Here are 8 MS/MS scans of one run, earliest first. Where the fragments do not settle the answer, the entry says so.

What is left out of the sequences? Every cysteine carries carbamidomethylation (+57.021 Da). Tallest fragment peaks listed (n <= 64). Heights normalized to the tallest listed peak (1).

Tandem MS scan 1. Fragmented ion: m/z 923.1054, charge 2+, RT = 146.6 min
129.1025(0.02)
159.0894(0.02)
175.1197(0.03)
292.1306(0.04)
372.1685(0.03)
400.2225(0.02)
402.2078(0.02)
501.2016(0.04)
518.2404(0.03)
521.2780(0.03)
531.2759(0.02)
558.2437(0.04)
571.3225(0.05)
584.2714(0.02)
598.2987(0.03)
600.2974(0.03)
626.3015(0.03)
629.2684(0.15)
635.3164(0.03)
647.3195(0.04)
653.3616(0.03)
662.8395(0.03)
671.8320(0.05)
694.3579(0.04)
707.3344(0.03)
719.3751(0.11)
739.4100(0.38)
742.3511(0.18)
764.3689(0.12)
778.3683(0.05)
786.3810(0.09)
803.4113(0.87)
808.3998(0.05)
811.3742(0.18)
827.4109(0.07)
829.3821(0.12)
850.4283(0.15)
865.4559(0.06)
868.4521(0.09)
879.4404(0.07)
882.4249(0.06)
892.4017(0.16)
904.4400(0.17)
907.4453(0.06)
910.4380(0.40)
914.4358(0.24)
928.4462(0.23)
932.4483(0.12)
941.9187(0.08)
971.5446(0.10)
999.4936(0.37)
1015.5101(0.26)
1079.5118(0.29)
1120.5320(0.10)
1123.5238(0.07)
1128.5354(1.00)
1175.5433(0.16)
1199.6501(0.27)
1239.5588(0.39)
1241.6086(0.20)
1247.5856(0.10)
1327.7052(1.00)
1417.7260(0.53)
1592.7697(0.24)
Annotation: none made
Likeliest peptide: none found
Measured neutral mass: 1844.196 Da
Several fragments fit a peptide of similar m/z: AYHEQLSVAEITNACFEPANQM[+15.9949]VK, charge 3, m/z 922.77; its peaks: 372.1685 b3; 521.2780 y4; 629.2684 b5; 635.3164 y5; 742.3511 b6; 803.4113 y7; 829.3821 b7; 928.4462 b8; 932.4483 y8; 999.4936 b9; 1079.5118 y9; 1128.5354 b10; 1241.6086 b11

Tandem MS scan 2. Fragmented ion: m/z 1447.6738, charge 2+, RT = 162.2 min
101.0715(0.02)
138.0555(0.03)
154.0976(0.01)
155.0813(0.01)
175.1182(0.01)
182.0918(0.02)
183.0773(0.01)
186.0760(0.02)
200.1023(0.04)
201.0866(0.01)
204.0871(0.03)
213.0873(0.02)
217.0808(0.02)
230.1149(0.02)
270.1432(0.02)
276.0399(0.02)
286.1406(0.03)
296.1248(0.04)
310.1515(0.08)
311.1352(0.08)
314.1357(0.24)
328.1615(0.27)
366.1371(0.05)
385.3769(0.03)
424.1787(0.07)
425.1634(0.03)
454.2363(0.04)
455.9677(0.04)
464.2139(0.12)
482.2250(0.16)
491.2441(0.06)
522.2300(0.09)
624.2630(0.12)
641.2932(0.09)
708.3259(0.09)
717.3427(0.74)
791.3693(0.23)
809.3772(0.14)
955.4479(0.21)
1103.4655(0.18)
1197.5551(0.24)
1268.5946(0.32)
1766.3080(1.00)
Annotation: none made
Likeliest peptide: unassigned
Measured neutral mass: 2893.333 Da

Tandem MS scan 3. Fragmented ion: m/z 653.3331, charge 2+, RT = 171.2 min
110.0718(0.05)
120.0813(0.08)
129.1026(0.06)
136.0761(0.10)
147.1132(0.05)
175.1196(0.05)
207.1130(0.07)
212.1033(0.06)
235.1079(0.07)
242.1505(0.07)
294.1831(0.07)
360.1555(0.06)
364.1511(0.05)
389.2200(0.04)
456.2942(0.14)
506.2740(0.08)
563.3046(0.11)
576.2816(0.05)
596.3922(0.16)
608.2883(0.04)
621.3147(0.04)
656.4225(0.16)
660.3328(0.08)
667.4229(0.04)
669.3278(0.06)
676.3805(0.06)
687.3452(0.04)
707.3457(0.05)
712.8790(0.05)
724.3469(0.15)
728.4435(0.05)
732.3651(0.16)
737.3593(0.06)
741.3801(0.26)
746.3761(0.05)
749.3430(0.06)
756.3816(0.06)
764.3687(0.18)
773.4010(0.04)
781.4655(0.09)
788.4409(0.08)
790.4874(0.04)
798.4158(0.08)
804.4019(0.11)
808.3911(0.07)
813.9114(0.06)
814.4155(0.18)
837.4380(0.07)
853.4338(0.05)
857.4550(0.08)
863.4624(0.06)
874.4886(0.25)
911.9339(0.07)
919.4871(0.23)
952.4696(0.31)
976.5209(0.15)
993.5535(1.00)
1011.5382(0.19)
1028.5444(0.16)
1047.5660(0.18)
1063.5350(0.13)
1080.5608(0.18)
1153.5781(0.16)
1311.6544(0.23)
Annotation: none made
Likeliest peptide: unknown
Measured neutral mass: 1304.652 Da

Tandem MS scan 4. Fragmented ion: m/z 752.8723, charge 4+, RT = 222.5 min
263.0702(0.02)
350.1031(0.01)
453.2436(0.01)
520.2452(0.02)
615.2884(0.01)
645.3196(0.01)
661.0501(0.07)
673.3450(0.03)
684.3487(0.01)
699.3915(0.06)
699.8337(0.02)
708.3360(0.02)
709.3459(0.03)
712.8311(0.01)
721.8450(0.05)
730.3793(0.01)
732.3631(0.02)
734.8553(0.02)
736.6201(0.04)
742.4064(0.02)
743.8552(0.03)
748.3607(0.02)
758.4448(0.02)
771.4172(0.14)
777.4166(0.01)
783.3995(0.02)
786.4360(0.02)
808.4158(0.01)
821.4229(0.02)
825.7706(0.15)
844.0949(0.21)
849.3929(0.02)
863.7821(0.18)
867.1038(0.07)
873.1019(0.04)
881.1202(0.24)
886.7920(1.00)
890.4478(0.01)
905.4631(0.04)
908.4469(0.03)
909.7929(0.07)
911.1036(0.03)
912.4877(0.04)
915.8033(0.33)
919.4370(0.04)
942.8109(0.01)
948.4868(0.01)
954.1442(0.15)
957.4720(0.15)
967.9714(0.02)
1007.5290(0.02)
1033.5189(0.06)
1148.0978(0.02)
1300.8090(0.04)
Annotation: none made
Likeliest peptide: unknown
Measured neutral mass: 3007.460 Da

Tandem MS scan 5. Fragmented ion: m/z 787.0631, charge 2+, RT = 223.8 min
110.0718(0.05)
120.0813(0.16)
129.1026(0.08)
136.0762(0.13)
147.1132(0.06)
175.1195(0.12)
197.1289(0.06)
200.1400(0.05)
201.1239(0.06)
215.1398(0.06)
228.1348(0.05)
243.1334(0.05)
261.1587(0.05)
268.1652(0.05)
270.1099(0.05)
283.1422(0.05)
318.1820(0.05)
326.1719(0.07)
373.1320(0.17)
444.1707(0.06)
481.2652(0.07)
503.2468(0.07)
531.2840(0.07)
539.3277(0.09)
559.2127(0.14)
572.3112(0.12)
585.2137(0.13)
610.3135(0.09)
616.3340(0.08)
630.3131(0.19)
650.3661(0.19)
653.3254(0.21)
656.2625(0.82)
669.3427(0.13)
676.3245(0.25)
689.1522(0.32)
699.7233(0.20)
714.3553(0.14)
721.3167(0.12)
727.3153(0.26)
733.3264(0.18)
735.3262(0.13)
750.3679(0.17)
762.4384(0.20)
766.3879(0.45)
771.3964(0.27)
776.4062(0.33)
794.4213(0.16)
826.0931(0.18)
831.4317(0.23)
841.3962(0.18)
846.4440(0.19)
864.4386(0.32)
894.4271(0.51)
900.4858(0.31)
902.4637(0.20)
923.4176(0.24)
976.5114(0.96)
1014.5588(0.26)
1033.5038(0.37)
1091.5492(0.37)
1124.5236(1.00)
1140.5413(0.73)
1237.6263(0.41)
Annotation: none made
Likeliest peptide: unassigned
Measured neutral mass: 1572.112 Da

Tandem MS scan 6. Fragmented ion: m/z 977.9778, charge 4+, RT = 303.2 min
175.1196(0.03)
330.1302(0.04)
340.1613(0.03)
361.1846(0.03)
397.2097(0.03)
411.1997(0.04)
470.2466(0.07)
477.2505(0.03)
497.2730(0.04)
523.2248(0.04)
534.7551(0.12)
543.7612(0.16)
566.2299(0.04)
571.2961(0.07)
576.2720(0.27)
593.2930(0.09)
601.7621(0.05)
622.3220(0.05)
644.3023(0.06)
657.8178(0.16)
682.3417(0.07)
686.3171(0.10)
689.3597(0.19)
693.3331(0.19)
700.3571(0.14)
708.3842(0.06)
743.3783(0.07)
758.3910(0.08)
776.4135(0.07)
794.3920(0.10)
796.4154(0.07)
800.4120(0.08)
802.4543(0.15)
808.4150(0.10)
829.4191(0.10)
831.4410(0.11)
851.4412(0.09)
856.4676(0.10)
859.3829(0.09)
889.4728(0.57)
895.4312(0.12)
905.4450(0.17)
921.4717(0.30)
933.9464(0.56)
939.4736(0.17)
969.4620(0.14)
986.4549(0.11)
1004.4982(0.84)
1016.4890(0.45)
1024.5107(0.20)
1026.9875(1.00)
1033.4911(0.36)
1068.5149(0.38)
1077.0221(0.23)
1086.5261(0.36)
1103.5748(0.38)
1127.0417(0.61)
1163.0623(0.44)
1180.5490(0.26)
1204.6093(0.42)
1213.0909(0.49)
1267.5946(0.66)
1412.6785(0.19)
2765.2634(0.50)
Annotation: none made
Likeliest peptide: no reliable match
Measured neutral mass: 3907.882 Da

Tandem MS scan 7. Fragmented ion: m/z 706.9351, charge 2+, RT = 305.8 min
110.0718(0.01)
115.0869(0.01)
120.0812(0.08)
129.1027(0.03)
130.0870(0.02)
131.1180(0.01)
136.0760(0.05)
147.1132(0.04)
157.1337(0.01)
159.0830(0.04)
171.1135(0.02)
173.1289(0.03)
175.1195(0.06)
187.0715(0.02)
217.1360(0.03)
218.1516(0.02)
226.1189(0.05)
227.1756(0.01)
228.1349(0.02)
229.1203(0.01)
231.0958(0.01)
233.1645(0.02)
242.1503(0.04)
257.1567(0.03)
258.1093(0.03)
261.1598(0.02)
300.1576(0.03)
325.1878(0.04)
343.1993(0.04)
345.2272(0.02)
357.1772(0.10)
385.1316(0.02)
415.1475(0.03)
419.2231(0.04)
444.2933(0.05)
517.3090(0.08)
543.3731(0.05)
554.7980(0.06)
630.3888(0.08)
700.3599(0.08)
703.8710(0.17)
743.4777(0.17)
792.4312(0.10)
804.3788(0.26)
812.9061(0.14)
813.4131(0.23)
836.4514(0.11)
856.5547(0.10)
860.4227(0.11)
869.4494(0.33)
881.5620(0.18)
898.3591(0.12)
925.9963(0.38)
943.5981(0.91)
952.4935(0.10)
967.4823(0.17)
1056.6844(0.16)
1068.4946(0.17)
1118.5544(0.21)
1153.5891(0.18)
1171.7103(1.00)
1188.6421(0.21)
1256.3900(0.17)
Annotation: 175.1195 y1; 242.1503 b2; 343.1993 internal SALA; 357.1772 b3; 517.3090 y5; 630.3888 y6; 743.4777 y7; 856.5547 y8; 943.5981 y9; 1056.6844 y10; 1171.7103 y11
Likeliest peptide: LQDISLLLSALAR
Assignment confidence: fairly confident, 90%
Not ruled out: -
Modified residues: none; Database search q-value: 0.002; Measured neutral mass: 1411.856 Da; Order taken from the database: L1-Q2, S9-A12

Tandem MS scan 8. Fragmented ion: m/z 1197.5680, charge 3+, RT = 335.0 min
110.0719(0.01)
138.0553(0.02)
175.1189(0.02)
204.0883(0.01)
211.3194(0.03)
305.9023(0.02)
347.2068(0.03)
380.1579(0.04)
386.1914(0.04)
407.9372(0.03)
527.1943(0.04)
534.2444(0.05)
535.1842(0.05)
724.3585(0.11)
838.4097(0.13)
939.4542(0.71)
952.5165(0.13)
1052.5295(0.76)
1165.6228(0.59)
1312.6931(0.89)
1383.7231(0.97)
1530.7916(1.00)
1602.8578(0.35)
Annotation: none made
Likeliest peptide: unidentified
Measured neutral mass: 3589.682 Da
Several fragments fit a peptide of similar m/z: EGAGTM[+15.9949]NDAFAFLLTNFTEATR, charge 2, m/z 1197.06; its peaks: 175.1189 y1; 347.2068 y3; 724.3585 y6; 838.4097 y7; 939.4542 y8; 1165.6228 y10; 1312.6931 y11; 1383.7231 y12; 1530.7916 y13

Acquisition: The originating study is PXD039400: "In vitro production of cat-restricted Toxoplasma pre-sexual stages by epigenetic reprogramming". Organisms in this study: Homo sapiens and Toxoplasma gondii RH. Recorded for this sample: strain: RH AP2XII-1 mAID / AP2XI-2 mAID; material: infected human foreskin fibroblast cells; genotype: AP2XII-1 and AP2XI-2 conditional double knockdown (auxin-inducible degron); treatment: indole-3-acetic acid (AP2 depletion); time: 48 h; medium: DMEM with 10% fetal bovine serum. Enzyme: trypsin. Recorded on Q Exactive HF.